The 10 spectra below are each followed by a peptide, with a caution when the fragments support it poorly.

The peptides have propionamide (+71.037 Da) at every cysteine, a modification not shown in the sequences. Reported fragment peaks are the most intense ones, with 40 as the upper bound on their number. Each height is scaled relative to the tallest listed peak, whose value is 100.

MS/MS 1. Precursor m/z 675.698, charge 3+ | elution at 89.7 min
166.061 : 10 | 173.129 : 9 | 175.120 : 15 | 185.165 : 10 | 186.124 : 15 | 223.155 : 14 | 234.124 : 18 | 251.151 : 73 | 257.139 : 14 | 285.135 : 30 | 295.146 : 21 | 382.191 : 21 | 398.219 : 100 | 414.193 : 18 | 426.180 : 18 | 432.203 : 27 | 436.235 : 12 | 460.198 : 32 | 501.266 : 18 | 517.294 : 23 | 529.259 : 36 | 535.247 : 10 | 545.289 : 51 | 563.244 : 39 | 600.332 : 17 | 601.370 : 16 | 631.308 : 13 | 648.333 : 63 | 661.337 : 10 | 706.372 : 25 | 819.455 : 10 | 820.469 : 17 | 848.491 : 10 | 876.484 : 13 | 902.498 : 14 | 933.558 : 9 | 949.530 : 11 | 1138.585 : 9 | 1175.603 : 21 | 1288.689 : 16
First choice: unidentified
Observed mass: 2024.072 Da

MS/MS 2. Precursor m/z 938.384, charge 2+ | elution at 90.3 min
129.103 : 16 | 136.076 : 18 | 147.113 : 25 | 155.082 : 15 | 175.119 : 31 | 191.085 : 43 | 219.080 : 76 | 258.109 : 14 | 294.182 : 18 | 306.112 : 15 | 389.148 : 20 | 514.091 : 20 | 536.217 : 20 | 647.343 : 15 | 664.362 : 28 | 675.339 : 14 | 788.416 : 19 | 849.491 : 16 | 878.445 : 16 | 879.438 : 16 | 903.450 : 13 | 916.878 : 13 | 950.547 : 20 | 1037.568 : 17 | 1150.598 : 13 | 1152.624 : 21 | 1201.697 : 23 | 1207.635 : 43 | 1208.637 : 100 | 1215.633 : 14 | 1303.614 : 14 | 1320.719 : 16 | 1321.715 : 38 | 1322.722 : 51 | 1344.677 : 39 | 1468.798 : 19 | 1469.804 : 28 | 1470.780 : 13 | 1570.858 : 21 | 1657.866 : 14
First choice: unassigned
Observed mass: 1874.753 Da

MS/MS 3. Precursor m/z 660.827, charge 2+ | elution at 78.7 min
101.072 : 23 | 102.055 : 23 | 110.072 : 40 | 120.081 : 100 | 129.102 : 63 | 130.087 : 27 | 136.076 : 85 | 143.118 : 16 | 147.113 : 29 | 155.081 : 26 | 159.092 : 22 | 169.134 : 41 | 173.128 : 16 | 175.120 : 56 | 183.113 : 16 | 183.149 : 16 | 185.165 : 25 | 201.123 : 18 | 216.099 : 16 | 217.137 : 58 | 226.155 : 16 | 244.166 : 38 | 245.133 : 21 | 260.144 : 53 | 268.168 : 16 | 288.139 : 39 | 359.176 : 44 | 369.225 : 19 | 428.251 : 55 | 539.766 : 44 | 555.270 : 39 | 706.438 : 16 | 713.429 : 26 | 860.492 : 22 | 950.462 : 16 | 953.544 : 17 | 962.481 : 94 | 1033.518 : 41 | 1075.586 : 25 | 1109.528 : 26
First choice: CLAPMMSEVIR
Estimated confidence: 0.55
Lower-ranked matches: something unlisted (0.45)
Observed mass: 1319.639 Da
Peak labels:
101.072 : 23 = ? | 102.055 : 23 = E immonium | 110.072 : 40 = ? | 120.081 : 100 = ? | 129.102 : 63 = ? | 130.087 : 27 = ? | 136.076 : 85 = ? | 143.118 : 16 = ? | 147.113 : 29 = ? | 155.081 : 26 = ? | 159.092 : 22 = ? | 169.134 : 41 = ? | 173.128 : 16 = ? | 175.120 : 56 = y1+ | 183.113 : 16 = ? | 183.149 : 16 = ? | 185.165 : 25 = ? | 201.123 : 18 = ? | 216.099 : 16 = ? | 217.137 : 58 = ? | 226.155 : 16 = ? | 244.166 : 38 = ? | 245.133 : 21 = ? | 260.144 : 53 = a2+ | 268.168 : 16 = ? | 288.139 : 39 = b2+ | 359.176 : 44 = b3+ | 369.225 : 19 = ? | 428.251 : 55 = ? | 539.766 : 44 = ? | 555.270 : 39 = ? | 706.438 : 16 = ? | 713.429 : 26 = ? | 860.492 : 22 = ? | 950.462 : 16 = ? | 953.544 : 17 = ? | 962.481 : 94 = y8+ | 1033.518 : 41 = y9+ | 1075.586 : 25 = ? | 1109.528 : 26 = ?

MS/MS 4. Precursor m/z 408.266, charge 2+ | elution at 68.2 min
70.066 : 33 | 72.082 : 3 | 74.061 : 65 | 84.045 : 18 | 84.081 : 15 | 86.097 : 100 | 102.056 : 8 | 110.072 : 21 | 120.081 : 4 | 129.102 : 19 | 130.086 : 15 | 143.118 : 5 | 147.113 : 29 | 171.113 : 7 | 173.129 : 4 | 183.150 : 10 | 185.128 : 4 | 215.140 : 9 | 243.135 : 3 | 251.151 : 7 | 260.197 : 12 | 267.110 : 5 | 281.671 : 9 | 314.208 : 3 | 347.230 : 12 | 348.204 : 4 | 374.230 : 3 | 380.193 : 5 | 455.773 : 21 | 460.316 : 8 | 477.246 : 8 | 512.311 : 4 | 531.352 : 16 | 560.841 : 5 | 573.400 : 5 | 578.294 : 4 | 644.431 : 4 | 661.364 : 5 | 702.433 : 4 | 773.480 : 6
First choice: LESLILK
Estimated confidence: 0.50
Lower-ranked matches: LEILTVK (0.15); something unlisted (0.35)
More than one peptide fits the precursor and some of the fragments.
Observed mass: 814.517 Da
Peak labels (first sequence):
70.066 : 33 = ? | 72.082 : 3 = ? | 74.061 : 65 = ? | 84.045 : 18 = E-H2O immonium | 84.081 : 15 = K-NH3 immonium | 86.097 : 100 = L/I immonium | 102.056 : 8 = E immonium | 110.072 : 21 = ? | 120.081 : 4 = ? | 129.102 : 19 = y1-H2O+ | 130.086 : 15 = y1-NH3+ | 143.118 : 5 = ? | 147.113 : 29 = y1+ | 171.113 : 7 = ? | 173.129 : 4 = ? | 183.150 : 10 = ? | 185.128 : 4 = ? | 215.140 : 9 = a2+ | 243.135 : 3 = b2+ | 251.151 : 7 = ? | 260.197 : 12 = y2+ | 267.110 : 5 = ? | 281.671 : 9 = ? | 314.208 : 3 = SLI internal | 347.230 : 12 = ? | 348.204 : 4 = ? | 374.230 : 3 = ? | 380.193 : 5 = ? | 455.773 : 21 = ? | 460.316 : 8 = ? | 477.246 : 8 = ? | 512.311 : 4 = ? | 531.352 : 16 = ? | 560.841 : 5 = ? | 573.400 : 5 = y5+ | 578.294 : 4 = ? | 644.431 : 4 = ? | 661.364 : 5 = ? | 702.433 : 4 = y6+ | 773.480 : 6 = ?

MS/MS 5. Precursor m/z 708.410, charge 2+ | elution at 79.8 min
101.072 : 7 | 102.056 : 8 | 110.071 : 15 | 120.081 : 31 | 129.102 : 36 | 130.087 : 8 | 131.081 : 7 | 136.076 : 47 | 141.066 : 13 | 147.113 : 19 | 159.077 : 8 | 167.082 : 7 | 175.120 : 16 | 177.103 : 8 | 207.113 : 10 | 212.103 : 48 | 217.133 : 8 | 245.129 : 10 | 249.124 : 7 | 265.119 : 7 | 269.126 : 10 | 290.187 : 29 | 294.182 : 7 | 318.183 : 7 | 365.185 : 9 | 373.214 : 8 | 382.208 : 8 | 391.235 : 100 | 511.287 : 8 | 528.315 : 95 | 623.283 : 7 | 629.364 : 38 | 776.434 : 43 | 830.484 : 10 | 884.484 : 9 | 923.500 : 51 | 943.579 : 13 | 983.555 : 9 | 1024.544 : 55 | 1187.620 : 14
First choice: no reliable match
Observed mass: 1414.805 Da

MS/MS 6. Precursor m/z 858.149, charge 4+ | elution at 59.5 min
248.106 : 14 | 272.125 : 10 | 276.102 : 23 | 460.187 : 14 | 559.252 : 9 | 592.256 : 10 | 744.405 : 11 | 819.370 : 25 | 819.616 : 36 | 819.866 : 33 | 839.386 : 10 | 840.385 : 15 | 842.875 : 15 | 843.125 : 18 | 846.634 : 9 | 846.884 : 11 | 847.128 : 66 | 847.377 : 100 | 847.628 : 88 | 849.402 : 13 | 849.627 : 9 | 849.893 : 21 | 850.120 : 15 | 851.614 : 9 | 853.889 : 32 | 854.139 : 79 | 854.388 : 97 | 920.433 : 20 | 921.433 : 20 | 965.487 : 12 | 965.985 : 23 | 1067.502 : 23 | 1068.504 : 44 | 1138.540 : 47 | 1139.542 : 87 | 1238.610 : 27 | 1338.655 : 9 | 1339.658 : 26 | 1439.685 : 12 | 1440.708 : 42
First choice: unidentified
Observed mass: 3428.567 Da

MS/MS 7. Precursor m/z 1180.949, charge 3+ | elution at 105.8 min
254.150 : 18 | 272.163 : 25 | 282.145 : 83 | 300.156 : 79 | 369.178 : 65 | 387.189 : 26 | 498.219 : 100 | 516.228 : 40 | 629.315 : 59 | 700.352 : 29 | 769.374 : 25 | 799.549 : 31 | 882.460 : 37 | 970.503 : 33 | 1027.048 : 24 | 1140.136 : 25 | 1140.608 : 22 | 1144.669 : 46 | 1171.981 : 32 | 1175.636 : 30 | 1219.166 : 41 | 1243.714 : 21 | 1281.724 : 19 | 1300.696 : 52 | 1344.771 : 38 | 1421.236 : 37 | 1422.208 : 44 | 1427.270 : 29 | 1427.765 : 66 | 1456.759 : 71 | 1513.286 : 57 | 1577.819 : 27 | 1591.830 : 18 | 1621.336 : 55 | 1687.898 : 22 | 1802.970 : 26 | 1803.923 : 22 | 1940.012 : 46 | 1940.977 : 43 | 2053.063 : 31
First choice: unassigned
Observed mass: 3539.825 Da

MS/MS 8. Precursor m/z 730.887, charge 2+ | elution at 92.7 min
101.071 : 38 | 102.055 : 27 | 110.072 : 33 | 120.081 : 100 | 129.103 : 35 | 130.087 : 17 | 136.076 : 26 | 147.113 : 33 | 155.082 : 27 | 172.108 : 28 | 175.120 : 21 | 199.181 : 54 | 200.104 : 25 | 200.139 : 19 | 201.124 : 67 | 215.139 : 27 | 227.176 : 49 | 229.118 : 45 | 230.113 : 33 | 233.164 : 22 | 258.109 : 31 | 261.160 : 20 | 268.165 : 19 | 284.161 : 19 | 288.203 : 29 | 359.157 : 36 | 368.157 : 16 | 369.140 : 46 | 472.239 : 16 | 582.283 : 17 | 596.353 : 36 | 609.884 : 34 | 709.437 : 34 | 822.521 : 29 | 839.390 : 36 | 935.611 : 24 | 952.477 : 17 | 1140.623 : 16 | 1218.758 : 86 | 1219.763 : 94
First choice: no reliable match
Observed mass: 1459.759 Da

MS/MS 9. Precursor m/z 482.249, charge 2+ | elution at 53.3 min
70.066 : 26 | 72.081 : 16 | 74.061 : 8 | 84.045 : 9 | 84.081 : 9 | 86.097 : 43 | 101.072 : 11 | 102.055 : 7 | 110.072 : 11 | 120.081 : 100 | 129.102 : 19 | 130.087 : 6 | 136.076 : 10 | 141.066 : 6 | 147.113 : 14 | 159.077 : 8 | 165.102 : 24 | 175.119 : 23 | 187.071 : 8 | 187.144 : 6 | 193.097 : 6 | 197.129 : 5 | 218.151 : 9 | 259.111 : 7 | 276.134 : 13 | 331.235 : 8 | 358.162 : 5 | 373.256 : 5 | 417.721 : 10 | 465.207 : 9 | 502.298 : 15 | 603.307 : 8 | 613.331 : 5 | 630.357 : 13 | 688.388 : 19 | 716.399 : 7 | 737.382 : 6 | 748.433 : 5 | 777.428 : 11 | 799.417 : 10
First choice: GEFQEVVR
Estimated confidence: 0.90
Intensity explained: 43%
Observed mass: 962.483 Da
Stretches of unproven order: G1-E2
Peak labels:
70.066 : 26 = ? | 72.081 : 16 = V immonium | 74.061 : 8 = ? | 84.045 : 9 = E-H2O immonium | 84.081 : 9 = ? | 86.097 : 43 = ? | 101.072 : 11 = Q immonium | 102.055 : 7 = E immonium | 110.072 : 11 = ? | 120.081 : 100 = F immonium | 129.102 : 19 = ? | 130.087 : 6 = ? | 136.076 : 10 = ? | 141.066 : 6 = ? | 147.113 : 14 = ? | 159.077 : 8 = a2+ | 165.102 : 24 = ? | 175.119 : 23 = y1+ | 187.071 : 8 = b2+ | 187.144 : 6 = ? | 193.097 : 6 = ? | 197.129 : 5 = ? | 218.151 : 9 = ? | 259.111 : 7 = ? | 276.134 : 13 = ? | 331.235 : 8 = ? | 358.162 : 5 = ? | 373.256 : 5 = y3+ | 417.721 : 10 = ? | 465.207 : 9 = ? | 502.298 : 15 = y4+ | 603.307 : 8 = ? | 613.331 : 5 = y5-NH3+ | 630.357 : 13 = y5+ | 688.388 : 19 = ? | 716.399 : 7 = ? | 737.382 : 6 = ? | 748.433 : 5 = ? | 777.428 : 11 = y6+ | 799.417 : 10 = ?

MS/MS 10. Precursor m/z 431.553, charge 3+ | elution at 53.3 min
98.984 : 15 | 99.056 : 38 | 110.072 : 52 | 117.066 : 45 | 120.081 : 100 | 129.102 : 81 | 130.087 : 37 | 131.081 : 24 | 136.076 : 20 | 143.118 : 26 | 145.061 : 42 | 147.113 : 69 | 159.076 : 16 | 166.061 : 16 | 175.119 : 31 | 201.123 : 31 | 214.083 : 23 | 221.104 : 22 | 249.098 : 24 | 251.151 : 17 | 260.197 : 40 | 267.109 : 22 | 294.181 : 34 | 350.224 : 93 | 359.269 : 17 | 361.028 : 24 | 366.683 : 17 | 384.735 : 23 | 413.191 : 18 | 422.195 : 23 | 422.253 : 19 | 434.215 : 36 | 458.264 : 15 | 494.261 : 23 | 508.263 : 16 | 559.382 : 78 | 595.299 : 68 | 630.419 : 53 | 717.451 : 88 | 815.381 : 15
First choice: none found
Observed mass: 1291.637 Da

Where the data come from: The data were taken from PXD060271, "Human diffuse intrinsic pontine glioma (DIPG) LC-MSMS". The analysed material came from Homo sapiens. Proteins were proteolysed with trypsin. The instrument was Q Exactive HF, and the fragmentation method was HCD.